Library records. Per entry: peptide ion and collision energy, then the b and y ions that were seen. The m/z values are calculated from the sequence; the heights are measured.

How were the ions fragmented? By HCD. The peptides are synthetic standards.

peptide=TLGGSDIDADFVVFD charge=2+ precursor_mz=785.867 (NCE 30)
134.045 / 6 = y1
215.139 / 11 = b2
281.113 / 100 = y2
380.182 / 9 = y3
531.241 / 4 = b6
626.318 / 8 = y5
644.325 / 6 = b7
759.352 / 7 = b8
927.409 / 4 = y8
945.416 / 31 = b10
1092.484 / 24 = b11
1191.553 / 11 = b12

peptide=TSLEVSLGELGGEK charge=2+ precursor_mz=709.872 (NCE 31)
147.113 / 4 = y1
189.087 / 20 = b2
276.155 / 2 = y2
302.171 / 13 = b3
333.177 / 7 = y3
390.198 / 22 = y4
431.214 / 35 = b4
503.282 / 21 = y5
530.282 / 6 = b5
617.314 / 2 = b6
632.325 / 8 = y6
689.346 / 63 = y7
802.430 / 27 = y8
889.463 / 100 = y9
988.531 / 54 = y10
1117.573 / 30 = y11
1230.658 / 9 = y12

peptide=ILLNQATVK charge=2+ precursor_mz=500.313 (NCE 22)
147.113 / 4 = y1
227.175 / 66 = b2
246.181 / 2 = y2
340.259 / 6 = b3
347.229 / 3 = y3
387.229 / 12 = y7++
418.266 / 3 = y4
443.771 / 11 = y8++
454.302 / 1 = b4
546.325 / 4 = y5
660.367 / 26 = y6
773.452 / 100 = y7
886.536 / 14 = y8

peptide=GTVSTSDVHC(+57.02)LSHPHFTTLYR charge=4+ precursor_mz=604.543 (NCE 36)
159.076 / 31 = b2
175.119 / 35 = y1
258.145 / 4 = b3
338.182 / 4 = y2
469.248 / 42 = y7++
517.775 / 57 = y8++
552.314 / 12 = y4
556.940 / 25 = y13+++
586.304 / 5 = y9++
588.270 / 4 = b16+++
589.963 / 10 = y14+++
653.362 / 44 = y5
657.316 / 16 = y16+++
686.362 / 7 = y11++
690.999 / 17 = y17+++
720.009 / 23 = y18+++
766.377 / 56 = y12++
800.430 / 98 = y6
834.907 / 43 = y13++
884.441 / 6 = y14++
937.489 / 28 = y7
941.954 / 11 = y15++
985.471 / 12 = y16++
1034.542 / 100 = y8
1171.601 / 12 = y9
1258.633 / 12 = y10
1371.717 / 5 = y11
1531.747 / 4 = y12

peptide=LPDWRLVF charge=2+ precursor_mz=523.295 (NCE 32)
166.086 / 23 = y1
211.144 / 4 = b2
265.155 / 4 = y2
326.171 / 3 = b3
334.679 / 18 = b5++
391.221 / 6 = b6++
466.753 / 100 = y7++
534.340 / 6 = y4
668.352 / 16 = b5
720.419 / 66 = y5
781.436 / 4 = b6
835.446 / 78 = y6
880.504 / 4 = b7
932.499 / 57 = y7

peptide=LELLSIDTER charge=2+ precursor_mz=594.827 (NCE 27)
175.119 / 5 = y1
243.134 / 82 = b2
304.162 / 1 = y2
356.218 / 47 = b3
405.209 / 6 = y3
417.222 / 2 = y7++
469.302 / 6 = b4
473.764 / 6 = y8++
520.236 / 15 = y4
556.334 / 3 = b5
633.320 / 20 = y5
720.352 / 100 = y6
833.436 / 53 = y7
946.520 / 61 = y8
1075.563 / 9 = y9